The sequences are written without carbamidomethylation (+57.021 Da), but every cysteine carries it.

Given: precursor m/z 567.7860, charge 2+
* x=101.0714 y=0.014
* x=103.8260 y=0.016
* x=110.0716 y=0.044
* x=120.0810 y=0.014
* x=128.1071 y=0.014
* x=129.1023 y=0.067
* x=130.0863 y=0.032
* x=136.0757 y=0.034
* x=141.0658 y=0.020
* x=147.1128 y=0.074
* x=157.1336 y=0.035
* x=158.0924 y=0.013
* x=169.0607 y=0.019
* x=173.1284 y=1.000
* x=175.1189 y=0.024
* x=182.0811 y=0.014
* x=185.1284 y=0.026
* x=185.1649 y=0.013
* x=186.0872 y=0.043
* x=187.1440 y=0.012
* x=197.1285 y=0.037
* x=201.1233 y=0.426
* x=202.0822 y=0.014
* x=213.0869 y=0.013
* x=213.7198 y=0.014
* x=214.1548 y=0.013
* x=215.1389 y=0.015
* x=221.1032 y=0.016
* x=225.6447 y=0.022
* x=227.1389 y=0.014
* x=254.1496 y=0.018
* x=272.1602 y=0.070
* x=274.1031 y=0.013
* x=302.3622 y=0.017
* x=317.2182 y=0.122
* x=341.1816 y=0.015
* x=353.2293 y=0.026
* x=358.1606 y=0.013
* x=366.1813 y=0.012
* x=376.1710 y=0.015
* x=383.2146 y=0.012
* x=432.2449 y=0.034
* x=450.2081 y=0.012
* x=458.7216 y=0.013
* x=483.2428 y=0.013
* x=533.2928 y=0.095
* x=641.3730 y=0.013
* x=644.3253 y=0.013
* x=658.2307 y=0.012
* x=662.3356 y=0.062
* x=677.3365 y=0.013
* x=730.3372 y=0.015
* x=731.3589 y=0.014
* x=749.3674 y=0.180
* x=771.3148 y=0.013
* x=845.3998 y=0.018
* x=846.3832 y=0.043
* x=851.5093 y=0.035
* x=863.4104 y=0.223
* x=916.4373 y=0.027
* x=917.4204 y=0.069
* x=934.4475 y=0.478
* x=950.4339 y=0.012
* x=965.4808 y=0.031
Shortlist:
#1 SLANSETDGIK [firm, 99%]
PTMs: none; Error: +0.9 ppm; Matched intensity: 83%; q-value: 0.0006; Protein: Calmodulin-dependent glutamylase SidJ (sidJ, Q5ZTK6); Protein positions: 177-187; Species: Legionella pneumophila; Measured neutral mass: 1133.557 Da; Order not fixed by the main ion series: S1-L2, G9-I10
Assignments: y1-H2O = 129.10, y1-NH3 = 130.09, y1 = 147.11, int. LA-CO = 157.13, int. AN-CO = 158.09, a2 = 173.13, int. LA = 185.13, int. AN = 186.09, b2 = 201.12, int. NS = 202.08, b3-H2O = 254.15, b3 = 272.16, int. TDG = 274.10, y3 = 317.22, y7-H2O++ = 366.18, y4 = 432.24, y9-H2O++ = 458.72, y5 = 533.29, y6-H2O = 644.33, y6 = 662.34, y7-H2O = 731.36, y7 = 749.37, y8-H2O = 845.40, y8-NH3 = 846.38, y8 = 863.41, y9-H2O = 916.44, y9-NH3 = 917.42, y9 = 934.45

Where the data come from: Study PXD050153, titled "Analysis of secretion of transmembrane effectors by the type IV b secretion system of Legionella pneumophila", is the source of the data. Sample organism: Legionella pneumophila. The study asks how transmembrane-domain effectors of Legionella pneumophila are secreted by the type IVb (Dot/Icm) secretion system. Bacterial crude membranes were separated on a sucrose density gradient into 12 fractions, and fractions were analysed by in-gel digestion and LC-MS/MS to profile effector localisation. Some inner membrane samples were urea-extracted before analysis. The digestion used trypsin. Data were collected with HCD fragmentation on Q Exactive.